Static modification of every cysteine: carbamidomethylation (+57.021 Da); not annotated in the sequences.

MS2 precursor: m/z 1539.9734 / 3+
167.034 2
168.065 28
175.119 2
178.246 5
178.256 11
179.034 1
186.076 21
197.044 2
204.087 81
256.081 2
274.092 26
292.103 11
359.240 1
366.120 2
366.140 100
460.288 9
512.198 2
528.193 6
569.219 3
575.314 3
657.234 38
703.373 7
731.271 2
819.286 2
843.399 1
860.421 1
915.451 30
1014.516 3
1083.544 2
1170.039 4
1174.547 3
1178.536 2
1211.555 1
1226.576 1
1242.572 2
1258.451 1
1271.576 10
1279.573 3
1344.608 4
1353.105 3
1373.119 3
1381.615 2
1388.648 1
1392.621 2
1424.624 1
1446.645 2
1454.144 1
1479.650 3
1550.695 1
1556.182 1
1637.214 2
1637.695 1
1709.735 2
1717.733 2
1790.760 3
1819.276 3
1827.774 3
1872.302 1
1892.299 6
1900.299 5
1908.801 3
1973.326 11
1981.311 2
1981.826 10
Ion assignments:
ion	m/z
ox HexNAc-2H2O	168.065
y1	175.119
ox HexNAc-H2O	186.076
ox HexNAc	204.087
ox NeuAc-H2O	274.092
ox NeuAc	292.103
y3	359.240
ox HexHexNAc	366.140
y4	460.288
ox Hex2HexNAc	528.193
y5	575.314
ox HexHexNAcNeuAc	657.234
y6	703.373
b8-NH3	843.399
b8	860.421
y8	915.451
y9	1014.516
Y0 2+	1170.039
y10	1174.547
Y1 2+	1271.576
Y2 2+	1373.119
y12	1392.621
b13	1424.624
Y3 2+	1454.144
y13	1479.650
y14	1550.695
Sequence: GLTFQQNASSMCVPDQDTAIR, glycosylated (about 2279 Da of glycan, composition uncertain) (90%)

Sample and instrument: organism=Homo sapiens. The sample was digested using trypsin. Acquisition: HCD on Orbitrap Fusion Lumos.